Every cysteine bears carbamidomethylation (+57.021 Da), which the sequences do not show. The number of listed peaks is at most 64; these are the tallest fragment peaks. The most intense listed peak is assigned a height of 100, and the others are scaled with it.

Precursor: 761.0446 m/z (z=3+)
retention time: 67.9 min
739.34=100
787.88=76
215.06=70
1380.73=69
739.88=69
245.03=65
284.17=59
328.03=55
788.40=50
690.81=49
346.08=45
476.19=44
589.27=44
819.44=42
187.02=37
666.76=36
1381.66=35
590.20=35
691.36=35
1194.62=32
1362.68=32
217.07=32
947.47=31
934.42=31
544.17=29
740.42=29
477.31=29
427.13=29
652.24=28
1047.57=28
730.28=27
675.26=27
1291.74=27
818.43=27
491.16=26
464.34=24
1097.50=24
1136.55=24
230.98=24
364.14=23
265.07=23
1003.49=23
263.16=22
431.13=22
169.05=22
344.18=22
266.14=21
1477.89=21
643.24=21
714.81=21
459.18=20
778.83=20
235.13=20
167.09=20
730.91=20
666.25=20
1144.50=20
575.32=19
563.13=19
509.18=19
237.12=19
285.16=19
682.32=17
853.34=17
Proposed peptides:
1) VDETYVPPPFSDDKFIFHK, near certain
PTMs: none
Elemental formula: C109H153N23O31
Calculated mass: 2280.1103 Da
Cleavages seen: 12 of 18
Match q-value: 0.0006
Termini: one end was not made by the enzyme
Residues the ladder does not order: V1-D2, T4-V6, P9-F10, S11-D12, H18-K19
Fragment annotation:
739.34=100 <y12(2+)>
787.88=76 <y13(2+)>
215.06=70 <b2>
1380.73=69 <y11>
739.88=69 <unassigned>
245.03=65 <unassigned>
284.17=59 <y2>
328.03=55 <unassigned>
788.40=50 <unassigned>
690.81=49 <y11(2+)>
346.08=45 <y5(2+)>
476.19=44 <unassigned>
589.27=44 <unassigned>
819.44=42 <y6>
187.02=37 <a2>
666.76=36 <unassigned>
1381.66=35 <y11 M+1>
590.20=35 <unassigned>
691.36=35 <y5>
1194.62=32 <unassigned>
1362.68=32 <unassigned>
217.07=32 <unassigned>
947.47=31 <unassigned>
934.42=31 <y7>
544.17=29 <y4>
740.42=29 <unassigned>
477.31=29 <unassigned>
427.13=29 <b4-H2O>
652.24=28 <unassigned>
1047.57=28 <unassigned>
730.28=27 <unassigned>
675.26=27 <unassigned>
1291.74=27 <unassigned>
818.43=27 <unassigned>
491.16=26 <unassigned>
464.34=24 <unassigned>
1097.50=24 <unassigned>
1136.55=24 <y9>
230.98=24 <unassigned>
364.14=23 <unassigned>
265.07=23 <unassigned>
1003.49=23 <unassigned>
263.16=22 <unassigned>
431.13=22 <y3>
169.05=22 <unassigned>
344.18=22 <b3>
266.14=21 <unassigned>
1477.89=21 <unassigned>
643.24=21 <unassigned>
714.81=21 <unassigned>
459.18=20 <unassigned>
778.83=20 <y13-H2O(2+)>
235.13=20 <unassigned>
167.09=20 <unassigned>
730.91=20 <unassigned>
666.25=20 <unassigned>
1144.50=20 <unassigned>
575.32=19 <unassigned>
563.13=19 <unassigned>
509.18=19 <unassigned>
237.12=19 <unassigned>
285.16=19 <unassigned>
682.32=17 <y11-NH3(2+) or y11-H2O(2+)>
853.34=17 <unassigned>

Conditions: enzyme=trypsin. Fragmentation was carried out by HCD. Fragment tolerance: 0.5 m/z.